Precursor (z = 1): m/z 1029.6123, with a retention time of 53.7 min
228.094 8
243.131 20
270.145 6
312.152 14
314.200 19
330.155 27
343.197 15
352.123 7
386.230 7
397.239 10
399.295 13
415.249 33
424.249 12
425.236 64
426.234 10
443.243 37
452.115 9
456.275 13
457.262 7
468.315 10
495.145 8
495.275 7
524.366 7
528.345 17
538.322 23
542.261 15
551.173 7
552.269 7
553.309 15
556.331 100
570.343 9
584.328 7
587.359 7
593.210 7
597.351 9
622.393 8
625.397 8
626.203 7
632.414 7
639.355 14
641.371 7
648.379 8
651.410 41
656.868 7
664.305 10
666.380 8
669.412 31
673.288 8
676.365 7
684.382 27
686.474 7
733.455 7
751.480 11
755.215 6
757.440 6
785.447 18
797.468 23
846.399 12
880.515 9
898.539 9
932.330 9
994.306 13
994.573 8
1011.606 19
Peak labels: y5+ at 587.36; b2+ +LE at 243.13; b3+ +S at 330.16; b4+ +I at 443.24; b5+ +I at 556.33; b6+ +L at 669.41; b7+ +Q at 797.47; b8+ +T at 898.54; y3-H2O+ at 343.20; y4-H2O+ at 456.28; y4-NH3+ at 457.26; y5-NH3+ at 570.34; b4-H2O+ at 425.24; b5-H2O+ at 538.32; b6-H2O+ at 651.41; b8-H2O+ at 880.52; a4+ at 415.25; prec-H2O+ at 1011.61; internal SII at 314.20; internal IILQ at 468.32; b4-H2O+ 13C at 426.23
Best candidate: LESIILQTL (99%)
Modified residues: none
Chemical formula: C47H84N10O15
Monoisotopic mass: 1028.6118 Da
Intensity explained: 56%
Bonds covered: 7 of 8
Protein match: Cyclin-T1 (CCNT1, O60563)
Position in protein: 136-144
Protein's organism: Homo sapiens
Measured neutral mass: 1028.605 Da
Residues whose order the peaks leave open: L1-E2

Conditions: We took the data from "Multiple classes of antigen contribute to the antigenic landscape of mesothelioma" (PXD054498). The specimen is from Homo sapiens. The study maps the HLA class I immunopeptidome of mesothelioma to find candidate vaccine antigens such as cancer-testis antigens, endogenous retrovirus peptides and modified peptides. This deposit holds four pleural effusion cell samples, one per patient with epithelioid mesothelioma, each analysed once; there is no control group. The sample: material: pleural effusion cells; clinical group: epithelioid malignant pleural mesothelioma; extract: HLA class I peptides (W6/32 immunoprecipitation). Peptides analyzed as is, no protease digest. Instrument = Bruker Daltonics timsTOF series.